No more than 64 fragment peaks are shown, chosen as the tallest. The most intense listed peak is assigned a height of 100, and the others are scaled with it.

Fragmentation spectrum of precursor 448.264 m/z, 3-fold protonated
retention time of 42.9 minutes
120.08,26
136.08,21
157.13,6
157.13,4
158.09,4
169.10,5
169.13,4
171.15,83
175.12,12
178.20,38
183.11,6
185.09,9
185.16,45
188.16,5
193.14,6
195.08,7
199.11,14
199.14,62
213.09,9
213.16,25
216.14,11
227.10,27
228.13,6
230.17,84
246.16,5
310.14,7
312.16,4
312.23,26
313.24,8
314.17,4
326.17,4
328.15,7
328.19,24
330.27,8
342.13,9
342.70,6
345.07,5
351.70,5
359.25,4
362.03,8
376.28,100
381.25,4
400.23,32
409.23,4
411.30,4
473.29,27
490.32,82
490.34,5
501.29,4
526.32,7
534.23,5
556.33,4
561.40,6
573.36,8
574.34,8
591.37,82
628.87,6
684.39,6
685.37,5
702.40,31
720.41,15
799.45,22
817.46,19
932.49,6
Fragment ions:
376.28: y1
490.32: y2
591.37: y3
720.41: y4
817.46: y5
409.23: y5++
932.49: y6
199.14: b2
312.23: b3
411.30: b4
526.32: b5
359.25: y1-NH3
473.29: y2-NH3
573.36: y3-H2O
574.34: y3-NH3
702.40: y4-H2O
351.70: y4-H2O++
799.45: y5-H2O
400.23: y5-H2O++
171.15: a2
185.09: int(DP-CO)
185.16: int(VI-CO)
199.11: int(PE-CO)
213.09: int(DP)
213.16: int(VI)
227.10: int(PE)
310.14: int(PET-H2O)
312.16: int(VDP)
328.15: int(PET)
328.19: int(IVD)
342.13: int(DPE)
230.17: cleaved tag
Possible sequences: {"VVIVDPETNK[TMT6plex]": "secure"}
Mods: a TMT 6/10/11-plex tag on K10 | Cleavages seen: 8 of 9 | Residues the ladder does not order: none

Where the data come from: Taxonomy: Mus musculus. Conditions of this sample: run type: fraction series; material: liver; genotype: Hlcs floxed; time: 24 h fasted; tmt mix: eGFP-injected control and iCre-injected Hlcs liver knockout; fraction: 21. enzyme=trypsin. Mass spectrometer: Orbitrap Fusion Lumos. Fragmentation method: HCD.